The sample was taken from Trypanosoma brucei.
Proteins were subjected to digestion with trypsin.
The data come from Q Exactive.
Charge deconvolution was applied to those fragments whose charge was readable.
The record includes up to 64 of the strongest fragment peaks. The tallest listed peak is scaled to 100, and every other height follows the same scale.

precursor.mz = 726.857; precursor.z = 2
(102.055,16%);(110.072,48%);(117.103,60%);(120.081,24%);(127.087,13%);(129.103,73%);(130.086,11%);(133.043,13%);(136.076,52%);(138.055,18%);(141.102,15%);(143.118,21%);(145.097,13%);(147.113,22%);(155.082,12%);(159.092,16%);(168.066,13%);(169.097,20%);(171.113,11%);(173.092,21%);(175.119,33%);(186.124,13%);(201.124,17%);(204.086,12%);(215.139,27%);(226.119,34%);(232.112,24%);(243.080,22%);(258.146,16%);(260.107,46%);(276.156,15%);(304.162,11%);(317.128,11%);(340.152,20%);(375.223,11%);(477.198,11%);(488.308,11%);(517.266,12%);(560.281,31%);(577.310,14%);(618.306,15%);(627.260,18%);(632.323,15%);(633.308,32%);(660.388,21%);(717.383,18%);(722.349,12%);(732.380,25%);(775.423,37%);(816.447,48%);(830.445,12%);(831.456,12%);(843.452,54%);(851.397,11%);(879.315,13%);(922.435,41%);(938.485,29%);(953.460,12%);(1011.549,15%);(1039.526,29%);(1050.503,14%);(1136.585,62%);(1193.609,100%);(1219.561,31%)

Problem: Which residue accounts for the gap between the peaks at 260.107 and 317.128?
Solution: That is a gap of 57.021, so it matches glycine (G) (residue mass 57.021).

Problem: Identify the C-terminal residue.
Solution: K, lysine.

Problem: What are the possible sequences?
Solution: VC[Carbamidomethyl]GPTYDATLVEK, probability 99%

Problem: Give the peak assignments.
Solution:
147.11  y1
276.16  y2
375.22  y3
488.31  y4
660.39  y6
775.42  y7
938.49  y8
1039.53  y9
1136.59  y10
1193.61  y11
260.11  b2
317.13  b3
129.10  y1-H2O
130.09  y1-NH3
258.15  y2-H2O
560.28  y10-NH3 2+
232.11  a2
477.20  internal-PTYD
102.06  imm(E)
133.04  imm(C(cam))
136.08  imm(Y)

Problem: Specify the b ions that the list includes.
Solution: b2 and b3.

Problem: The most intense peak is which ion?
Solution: The signal at m/z 1193.609 corresponds to y11, namely the last 11 residues (GPTYDATLVEK), charge 1+.